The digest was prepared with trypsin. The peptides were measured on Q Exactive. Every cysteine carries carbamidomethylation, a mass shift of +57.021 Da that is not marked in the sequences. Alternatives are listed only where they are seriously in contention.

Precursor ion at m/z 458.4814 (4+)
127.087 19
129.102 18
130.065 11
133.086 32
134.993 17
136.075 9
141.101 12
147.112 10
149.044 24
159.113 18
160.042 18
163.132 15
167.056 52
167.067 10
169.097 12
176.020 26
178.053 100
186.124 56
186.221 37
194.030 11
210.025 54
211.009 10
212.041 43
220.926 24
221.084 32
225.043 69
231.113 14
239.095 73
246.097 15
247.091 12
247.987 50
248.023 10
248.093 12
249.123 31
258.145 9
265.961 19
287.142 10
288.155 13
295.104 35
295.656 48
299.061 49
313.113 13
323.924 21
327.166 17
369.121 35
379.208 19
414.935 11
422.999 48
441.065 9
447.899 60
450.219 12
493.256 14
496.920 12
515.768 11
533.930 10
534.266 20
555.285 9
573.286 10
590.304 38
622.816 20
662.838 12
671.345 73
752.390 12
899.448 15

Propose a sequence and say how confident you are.
NVEFPVDRFHPNFGR [almost certain, 99%]

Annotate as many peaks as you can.
379.208 y3, 493.256 y4, 590.304 y5, 295.656 y5++, 515.768 y8++, 573.286 y9++, 622.816 y10++, 671.345 y11++, 447.899 y11+++, 496.920 y12+++, 533.930 b13+++, 287.142 y5-NH3++, 662.838 y11-NH3++, 186.124 a2

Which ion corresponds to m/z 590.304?
The peak at m/z 590.304 is the ion y5, which here means the last 5 residues (PNFGR), charge 1+.

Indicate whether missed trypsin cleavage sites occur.
No cut occurred after R8, so the count is 1.